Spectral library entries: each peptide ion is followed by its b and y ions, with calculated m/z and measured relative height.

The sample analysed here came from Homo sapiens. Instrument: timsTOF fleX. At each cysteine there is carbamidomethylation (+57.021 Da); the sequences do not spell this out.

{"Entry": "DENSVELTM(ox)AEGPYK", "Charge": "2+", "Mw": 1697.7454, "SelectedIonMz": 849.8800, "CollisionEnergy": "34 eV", "peaks": [[359.120, 38.7, "b(3)"], [407.229, 34.5, "y(3)"], [446.152, 16.9, "b(4)"], [464.250, 35.2, "y(4)"], [545.220, 100.0, "b(5)"], [593.293, 15.5, "y(5)"], [664.330, 27.5, "y(6)"], [674.263, 41.6, "b(6)"], [787.347, 64.8, "b(7)"], [811.365, 40.1, "y(7)"], [888.395, 45.8, "b(8)"], [912.413, 55.6, "y(8)"], [1025.497, 33.1, "y(9)"], [1035.430, 14.1, "b(9)"], [1106.467, 27.5, "b(10)"], [1154.540, 35.9, "y(10)"], [1235.510, 7.7, "b(11)"], [1253.608, 38.0, "y(11)"], [1292.531, 7.7, "b(12)"], [1340.640, 6.3, "y(12)"]]}

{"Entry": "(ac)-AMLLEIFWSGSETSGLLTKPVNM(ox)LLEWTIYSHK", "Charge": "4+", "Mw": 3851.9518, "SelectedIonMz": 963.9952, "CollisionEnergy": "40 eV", "peaks": [[645.348, 81.1, "y(10)^2+"], [937.995, 81.1, "y(15)^2+"], [988.519, 100.0, "y(16)^2+"], [1054.043, 75.7, "b(19)^2+"], [1101.603, 75.7, "y(18)^2+"], [1404.218, 12.2, "y(25)^2+"], [1603.811, 41.9, "b(28)^2+"]]}

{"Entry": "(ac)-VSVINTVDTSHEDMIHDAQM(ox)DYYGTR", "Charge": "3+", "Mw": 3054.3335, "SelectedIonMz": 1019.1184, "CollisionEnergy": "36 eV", "peaks": [[328.187, 63.7, "b(3)"], [441.271, 23.1, "b(4)"], [618.253, 58.3, "y(10)^2+"], [656.361, 64.8, "b(6)"], [686.783, 89.0, "y(11)^2+"], [930.880, 52.7, "y(15)^2+"], [1093.449, 39.6, "y(18)^2+"], [1120.473, 9.9, "y(9)"], [1150.963, 65.9, "y(19)^2+"], [1199.020, 69.2, "b(21)^2+"], [1200.497, 100.0, "y(20)^2+"], [1235.500, 29.7, "y(10)"], [1251.021, 30.8, "y(21)^2+"], [1308.042, 74.7, "y(22)^2+"], [1362.084, 48.3, "b(23)^2+"], [1364.584, 26.4, "y(23)^2+"]]}

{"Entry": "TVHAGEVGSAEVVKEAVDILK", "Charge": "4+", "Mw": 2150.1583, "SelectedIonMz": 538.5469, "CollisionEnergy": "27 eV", "peaks": [[260.197, 51.0, "y(2)"], [409.219, 22.8, "b(4)"], [466.241, 32.4, "b(5)"], [488.308, 40.7, "y(4)"], [507.813, 17.2, "y(9)^2+"], [557.348, 46.9, "y(10)^2+"], [587.376, 44.8, "y(5)"], [595.283, 100.0, "b(6)"], [621.869, 41.4, "y(11)^2+"], [657.387, 52.4, "y(12)^2+"], [658.413, 55.9, "y(6)"], [694.352, 15.9, "b(7)"], [700.903, 64.2, "y(13)^2+"], [729.414, 77.9, "y(14)^2+"], [751.373, 55.2, "b(8)"], [778.948, 53.1, "y(15)^2+"], [787.456, 15.2, "y(7)"], [838.405, 14.5, "b(9)"], [915.551, 19.3, "y(8)"], [1014.619, 30.3, "y(9)"], [1025.563, 15.2, "y(20)^2+"], [1113.688, 20.7, "y(10)"], [1242.730, 27.6, "y(11)"]]}

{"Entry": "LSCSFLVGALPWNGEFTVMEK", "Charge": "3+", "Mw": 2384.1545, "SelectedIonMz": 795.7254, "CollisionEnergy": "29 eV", "peaks": [[669.313, 94.7, "y(11)^2+"], [708.339, 71.0, "b(6)"], [761.374, 90.8, "y(13)^2+"], [789.885, 100.0, "y(14)^2+"], [895.961, 73.7, "y(16)^2+"], [1445.725, 42.1, "b(13)"]]}

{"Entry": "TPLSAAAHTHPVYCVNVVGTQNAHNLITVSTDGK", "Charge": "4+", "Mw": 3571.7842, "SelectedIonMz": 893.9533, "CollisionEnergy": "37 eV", "peaks": [[399.224, 46.2, "b(4)"], [494.254, 67.7, "b(10)^2+"], [507.241, 69.9, "y(5)"], [592.315, 95.7, "b(12)^2+"], [592.817, 55.9, "y(11)^2+"], [628.336, 97.9, "y(12)^2+"], [673.846, 67.7, "b(13)^2+"], [749.386, 34.4, "y(14)^2+"], [749.394, 51.6, "b(8)"], [803.396, 33.3, "b(15)^2+"], [820.441, 100.0, "y(8)"], [828.421, 74.2, "y(16)^2+"], [877.955, 29.0, "y(17)^2+"], [984.511, 68.8, "y(19)^2+"], [987.501, 40.9, "b(10)"], [1047.568, 43.0, "y(10)"], [1195.592, 50.5, "y(22)^2+"]]}

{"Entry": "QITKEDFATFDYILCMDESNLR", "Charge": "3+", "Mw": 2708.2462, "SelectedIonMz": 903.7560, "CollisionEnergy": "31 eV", "peaks": [[402.246, 25.9, "y(3)"], [489.278, 45.4, "y(4)"], [512.713, 100.0, "y(8)^2+"], [569.255, 86.1, "y(9)^2+"], [618.321, 62.1, "y(5)"], [625.797, 92.6, "y(10)^2+"], [648.809, 70.4, "b(11)^2+"], [707.329, 48.1, "y(11)^2+"], [715.362, 51.9, "b(6)"], [730.341, 50.0, "b(12)^2+"], [733.348, 34.3, "y(6)"], [786.883, 78.7, "b(13)^2+"], [843.425, 50.0, "b(14)^2+"], [862.430, 22.2, "b(7)"], [864.388, 41.7, "y(7)"], [923.440, 93.5, "b(15)^2+"], [933.468, 72.2, "b(8)"], [988.960, 70.4, "b(16)^2+"], [997.953, 63.9, "y(16)^2+"], [1024.419, 55.6, "y(8)"], [1046.474, 64.8, "b(17)^2+"], [1110.995, 21.3, "b(18)^2+"], [1137.503, 95.4, "y(9)"], [1154.511, 19.4, "b(19)^2+"], [1181.584, 59.3, "b(10)"], [1211.532, 38.0, "b(20)^2+"], [1250.587, 34.3, "y(10)"], [1268.075, 25.0, "b(21)^2+"], [1296.611, 24.1, "b(11)"], [1459.674, 29.6, "b(12)"]]}

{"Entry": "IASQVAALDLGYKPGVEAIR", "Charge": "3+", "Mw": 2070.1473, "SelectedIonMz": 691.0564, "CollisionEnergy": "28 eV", "peaks": [[400.219, 57.1, "b(4)"], [499.287, 48.6, "b(5)"], [516.795, 100.0, "y(9)^2+"], [570.325, 40.0, "b(6)"], [601.848, 60.9, "y(11)^2+"], [641.362, 83.8, "b(7)"], [715.904, 67.6, "y(13)^2+"], [741.425, 20.9, "y(7)"], [751.422, 50.5, "y(14)^2+"], [754.446, 40.9, "b(8)"], [786.941, 82.9, "y(15)^2+"], [836.475, 74.3, "y(16)^2+"], [892.483, 26.7, "b(18)^2+"], [900.504, 33.3, "y(17)^2+"], [944.020, 69.5, "y(18)^2+"], [979.539, 46.7, "y(19)^2+"]]}

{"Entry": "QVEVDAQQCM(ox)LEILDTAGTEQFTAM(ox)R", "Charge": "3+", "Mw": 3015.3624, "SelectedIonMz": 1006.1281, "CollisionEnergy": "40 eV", "peaks": [[357.177, 77.4, "b(3)"], [393.191, 12.9, "y(3)"], [456.245, 76.4, "b(4)"], [494.239, 40.9, "y(4)"], [564.261, 100.0, "y(10)^2+"], [571.272, 83.9, "b(5)"], [614.785, 72.0, "y(11)^2+"], [641.308, 51.6, "y(5)"], [642.309, 66.7, "b(6)"], [769.366, 20.4, "y(6)"], [770.368, 50.5, "b(7)"], [785.383, 76.4, "y(14)^2+"], [898.409, 76.4, "y(7)"], [898.427, 60.2, "b(8)"], [999.456, 24.7, "y(8)"], [1056.478, 78.5, "y(9)"], [1058.457, 66.7, "b(9)"], [1059.979, 85.0, "y(18)^2+"], [1127.515, 41.9, "y(10)"], [1188.037, 49.5, "y(20)^2+"], [1205.493, 26.9, "b(10)"], [1228.563, 52.7, "y(11)"], [1281.069, 34.4, "y(22)^2+"], [1343.590, 9.7, "y(12)"], [1447.619, 40.9, "b(12)"], [1456.674, 21.5, "y(13)"]]}

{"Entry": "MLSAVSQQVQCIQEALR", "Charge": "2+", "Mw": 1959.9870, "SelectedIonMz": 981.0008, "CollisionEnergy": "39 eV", "peaks": [[403.201, 30.6, "b(4)"], [488.283, 45.9, "y(4)"], [502.269, 68.2, "b(5)"], [589.301, 85.9, "b(6)"], [616.341, 65.9, "y(5)"], [717.360, 56.5, "b(7)"], [729.425, 42.4, "y(6)"], [845.419, 85.9, "b(8)"], [889.456, 100.0, "y(7)"], [944.487, 31.8, "b(9)"], [1017.515, 71.8, "y(8)"], [1072.546, 47.1, "b(10)"], [1116.583, 75.3, "y(9)"], [1232.576, 10.6, "b(11)"], [1244.642, 85.9, "y(10)"], [1372.700, 29.4, "y(11)"], [1459.732, 80.0, "y(12)"], [1558.801, 28.2, "y(13)"]]}

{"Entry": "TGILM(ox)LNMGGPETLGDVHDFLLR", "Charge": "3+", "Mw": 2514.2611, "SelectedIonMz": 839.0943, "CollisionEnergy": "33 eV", "peaks": [[385.245, 60.0, "b(4)"], [532.280, 21.2, "b(5)"], [548.355, 23.5, "y(4)"], [663.382, 55.3, "y(5)"], [756.396, 94.1, "y(13)^2+"], [759.407, 56.5, "b(7)"], [784.907, 38.8, "y(14)^2+"], [800.441, 97.7, "y(6)"], [813.418, 78.8, "y(15)^2+"], [890.447, 42.4, "b(8)"], [935.959, 65.9, "y(17)^2+"], [1004.490, 24.7, "b(10)"], [1066.019, 85.9, "y(19)^2+"], [1071.558, 100.0, "y(9)"]]}

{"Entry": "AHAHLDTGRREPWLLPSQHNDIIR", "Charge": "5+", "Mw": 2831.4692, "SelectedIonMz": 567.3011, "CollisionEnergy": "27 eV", "peaks": [[384.212, 62.2, "y(6)^2+"], [516.314, 43.3, "y(4)"], [540.283, 100.0, "y(9)^2+"], [558.294, 81.1, "b(10)^2+"], [630.357, 56.7, "y(5)"], [645.310, 27.8, "b(6)"], [767.416, 12.2, "y(6)"], [959.481, 51.1, "b(9)"]]}